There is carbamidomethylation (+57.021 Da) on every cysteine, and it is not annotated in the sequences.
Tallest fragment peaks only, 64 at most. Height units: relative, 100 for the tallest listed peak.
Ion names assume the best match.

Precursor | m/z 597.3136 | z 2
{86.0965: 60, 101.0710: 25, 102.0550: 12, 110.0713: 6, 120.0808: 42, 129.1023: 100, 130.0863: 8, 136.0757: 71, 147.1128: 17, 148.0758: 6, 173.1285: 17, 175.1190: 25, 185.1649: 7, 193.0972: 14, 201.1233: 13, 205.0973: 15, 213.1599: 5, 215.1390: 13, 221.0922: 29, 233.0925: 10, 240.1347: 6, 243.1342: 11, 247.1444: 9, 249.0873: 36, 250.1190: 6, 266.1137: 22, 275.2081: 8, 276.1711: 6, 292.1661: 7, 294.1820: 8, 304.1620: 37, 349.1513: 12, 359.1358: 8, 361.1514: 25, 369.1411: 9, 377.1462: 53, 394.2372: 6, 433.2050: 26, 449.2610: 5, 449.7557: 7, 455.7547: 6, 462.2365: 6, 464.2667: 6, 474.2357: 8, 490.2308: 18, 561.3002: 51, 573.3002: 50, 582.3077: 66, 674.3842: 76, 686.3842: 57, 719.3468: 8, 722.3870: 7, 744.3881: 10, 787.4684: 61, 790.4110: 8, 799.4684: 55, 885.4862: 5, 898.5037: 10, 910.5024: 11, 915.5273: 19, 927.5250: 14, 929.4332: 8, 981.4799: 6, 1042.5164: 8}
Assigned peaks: 175.1190 (y1), 561.3002 (y4), 674.3842 (y5), 249.0873 (b2), 433.2050 (b4), 744.3881 (y6-NH3), 927.5250 (y8-H2O), 464.2667 (y8-H2O++), 221.0922 (a2), 86.0965 (L/I immonium), 102.0550 (E immonium)
Likeliest peptide: M(+15.99)TALSIERTR [high]
Elemental formula: C48H88N16O17S
Calculated mass: 1192.6234 Da
Error: -9.0 ppm
Order not fixed by the main ion series: M1-T2, A3-L4, E7-T9

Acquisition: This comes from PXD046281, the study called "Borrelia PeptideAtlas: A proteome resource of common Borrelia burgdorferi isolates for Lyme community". Sampled organism(s): Borreliella burgdorferi.